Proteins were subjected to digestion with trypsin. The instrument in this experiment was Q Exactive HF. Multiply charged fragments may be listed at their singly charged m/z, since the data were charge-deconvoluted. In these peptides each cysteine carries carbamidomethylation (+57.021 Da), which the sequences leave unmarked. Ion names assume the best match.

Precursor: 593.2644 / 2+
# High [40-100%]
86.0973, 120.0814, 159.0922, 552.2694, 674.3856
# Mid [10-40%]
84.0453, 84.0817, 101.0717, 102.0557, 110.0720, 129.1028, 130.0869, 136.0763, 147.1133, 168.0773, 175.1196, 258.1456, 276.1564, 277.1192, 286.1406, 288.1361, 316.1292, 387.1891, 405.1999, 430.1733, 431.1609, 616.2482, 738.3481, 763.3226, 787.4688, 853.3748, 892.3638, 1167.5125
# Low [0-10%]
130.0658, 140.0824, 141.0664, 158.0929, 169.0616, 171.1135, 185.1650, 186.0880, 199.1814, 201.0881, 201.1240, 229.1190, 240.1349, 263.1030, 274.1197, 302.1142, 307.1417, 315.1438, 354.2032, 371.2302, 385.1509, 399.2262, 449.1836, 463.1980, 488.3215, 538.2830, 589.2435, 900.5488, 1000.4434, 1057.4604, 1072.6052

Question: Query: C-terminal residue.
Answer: K (lysine).

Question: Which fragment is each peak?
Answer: immonium E-H2O at 84.0453 | immonium K-NH3 at 84.0817 | a1 at 101.0717 | immonium E at 102.0557 | immonium F at 120.0814 | y1-H2O at 129.1028 | y1-NH3 at 130.0869 | y1 at 147.1133 | a2 at 158.0929 | immonium W at 159.0922 | b2-H2O at 168.0773 | b2-NH3 at 169.0616 | b2 at 186.0880 | y2-H2O at 258.1456 | int(FD) at 263.1030 | int(DW-CO) at 274.1197 | y2 at 276.1564 | int(FE) at 277.1192 | int(DW) at 302.1142 | b3-H2O at 315.1438 | b3-NH3 at 316.1292 | y3-H2O at 387.1891 | y3 at 405.1999 | b4-H2O at 430.1733 | b4-NH3 at 431.1609 | int(FDW) at 449.1836 | int(WFE) at 463.1980 | y4 at 552.2694 | b5-H2O at 616.2482 | y5 at 738.3481 | b6-H2O at 763.3226 | y6 at 853.3748 | b7-H2O at 892.3638 | y7 at 1000.4434 | y8 at 1057.4604

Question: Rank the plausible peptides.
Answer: QGFDWFEEK
ID confidence: very high

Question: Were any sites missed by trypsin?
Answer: Count: 0.